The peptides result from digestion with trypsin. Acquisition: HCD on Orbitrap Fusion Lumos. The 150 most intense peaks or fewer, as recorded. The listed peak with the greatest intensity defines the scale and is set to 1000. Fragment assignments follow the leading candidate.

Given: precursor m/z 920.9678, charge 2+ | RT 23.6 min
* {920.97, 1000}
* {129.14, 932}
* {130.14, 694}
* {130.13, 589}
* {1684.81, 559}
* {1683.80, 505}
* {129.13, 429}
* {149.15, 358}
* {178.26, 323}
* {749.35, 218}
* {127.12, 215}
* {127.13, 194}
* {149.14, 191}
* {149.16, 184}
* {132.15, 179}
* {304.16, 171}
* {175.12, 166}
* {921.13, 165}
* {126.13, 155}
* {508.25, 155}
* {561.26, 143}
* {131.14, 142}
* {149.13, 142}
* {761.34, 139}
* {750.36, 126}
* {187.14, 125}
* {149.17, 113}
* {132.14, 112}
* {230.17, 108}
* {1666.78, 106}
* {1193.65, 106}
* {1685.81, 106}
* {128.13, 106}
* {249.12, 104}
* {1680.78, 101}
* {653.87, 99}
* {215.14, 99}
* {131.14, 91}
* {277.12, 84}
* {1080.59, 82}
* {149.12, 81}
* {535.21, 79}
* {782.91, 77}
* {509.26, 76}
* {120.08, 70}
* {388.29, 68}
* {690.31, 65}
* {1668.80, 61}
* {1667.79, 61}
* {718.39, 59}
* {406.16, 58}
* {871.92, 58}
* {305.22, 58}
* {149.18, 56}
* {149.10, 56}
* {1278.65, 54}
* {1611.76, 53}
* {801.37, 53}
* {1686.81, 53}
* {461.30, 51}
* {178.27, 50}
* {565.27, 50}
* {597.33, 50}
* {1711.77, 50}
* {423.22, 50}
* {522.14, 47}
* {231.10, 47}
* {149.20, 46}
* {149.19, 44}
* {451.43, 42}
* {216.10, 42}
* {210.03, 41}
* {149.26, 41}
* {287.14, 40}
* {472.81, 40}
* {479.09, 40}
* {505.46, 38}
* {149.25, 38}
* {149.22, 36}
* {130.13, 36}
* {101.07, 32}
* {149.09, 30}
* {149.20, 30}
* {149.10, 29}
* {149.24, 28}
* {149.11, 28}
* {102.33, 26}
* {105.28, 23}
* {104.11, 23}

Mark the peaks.
175.12 = y1, 304.16 = y2, 561.26 = y4, 690.31 = y5, 761.34 = y6, 1193.65 = y7, 597.33 = y7(2+), 653.87 = y8(2+), 718.39 = y9(2+), 782.91 = y10(2+), 277.12 = b2, 406.16 = b3, 535.21 = b4, 1080.59 = b6, 287.14 = y2-NH3, 249.12 = a2, 920.97 = precursor(2+), 101.07 = immonium Q, 120.08 = immonium F, 305.22 = tag ion, 126.13 = reporter, 127.12 = reporter, 127.13 = reporter, 128.13 = reporter, 129.13 = reporter, 129.14 = reporter, 130.13 = reporter, 130.13 = reporter, 130.14 = reporter, 131.14 = reporter, 131.14 = reporter, 132.14 = reporter, 132.15 = reporter

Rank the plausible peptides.
FEEEIK(tmtpro)AEQEER
Est. probability: 99%

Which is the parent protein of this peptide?
EF-hand domain-containing protein D2 (Efhd2, Q9D8Y0), residues 207 to 218.

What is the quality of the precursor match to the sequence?
Referenced to the computed m/z of 920.9660, the error is +1.9 ppm.